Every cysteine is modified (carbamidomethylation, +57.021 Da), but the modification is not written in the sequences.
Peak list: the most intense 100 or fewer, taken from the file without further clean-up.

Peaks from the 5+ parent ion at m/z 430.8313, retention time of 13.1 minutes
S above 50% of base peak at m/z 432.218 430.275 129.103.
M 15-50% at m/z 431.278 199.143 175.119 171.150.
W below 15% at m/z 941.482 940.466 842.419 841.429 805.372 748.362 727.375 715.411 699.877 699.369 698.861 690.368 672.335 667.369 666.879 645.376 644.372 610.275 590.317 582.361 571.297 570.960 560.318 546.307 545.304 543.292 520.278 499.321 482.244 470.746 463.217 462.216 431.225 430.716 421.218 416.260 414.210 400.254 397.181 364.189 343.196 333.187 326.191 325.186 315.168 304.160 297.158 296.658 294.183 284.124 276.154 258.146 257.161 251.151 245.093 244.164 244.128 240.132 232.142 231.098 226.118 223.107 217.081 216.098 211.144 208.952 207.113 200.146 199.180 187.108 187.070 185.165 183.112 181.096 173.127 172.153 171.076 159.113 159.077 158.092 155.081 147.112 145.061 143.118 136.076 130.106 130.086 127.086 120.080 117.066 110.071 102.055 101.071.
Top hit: VVSGPGEKPM(+15.99)IVVNHKGEEK
Assignment confidence: 99%
Modifications: oxidation on M10
Monoisotopic mass: 2149.1201 Da
Mass error: -0.0 ppm
Intensity explained: 36%
Cleavages seen: 12 of 19
Ion assignments: Imm-E = 102.06 | Imm-H = 110.07 | y1-H2O = 129.10 | y1-NH3 = 130.09 | y1-H2O M+1 = 130.11 | y1 = 147.11 | a2 = 171.15 | a2 M+1 = 172.15 | b2 = 199.14 | b2 M+1 = 200.15 | int VSG-H2O = 226.12 | int VSG = 244.13 | y2-H2O = 258.15 | y2 = 276.15 | int PGE = 284.12 | int GEK = 315.17 | b4-H2O = 325.19 | b4-H2O M+1 = 326.19 | b4 = 343.20 | y6^2 = 364.19 | y7^2 = 421.22 | y4 = 462.22 | y4 M+1 = 463.22 | y8^2 = 470.75 | y9^2 = 520.28 | y15^3 = 570.96 | y15^3 M+1 = 571.30 | y5 = 590.32 | y12^2 = 698.86 | y6 = 727.38 | y7 = 841.43 | y8 = 940.47

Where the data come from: Organism: Arabidopsis thaliana. The study asks how heat stress changes the nuclear proteome of Arabidopsis seedlings. Nuclei were isolated from 15-day-old Col-0 seedlings at 22 °C, after 37 °C for 4 h or 24 h, and after 24 h recovery at 22 °C, with three biological replicates each, and analysed by label-free quantification. Sample conditions: strain: Col-0; material: seedling nuclei; time: 15-day-old seedlings; medium: MS medium with 1% sucrose; extract: nuclear protein extract. Digestion of the proteins employed trypsin. The instrument used was Q Exactive Plus.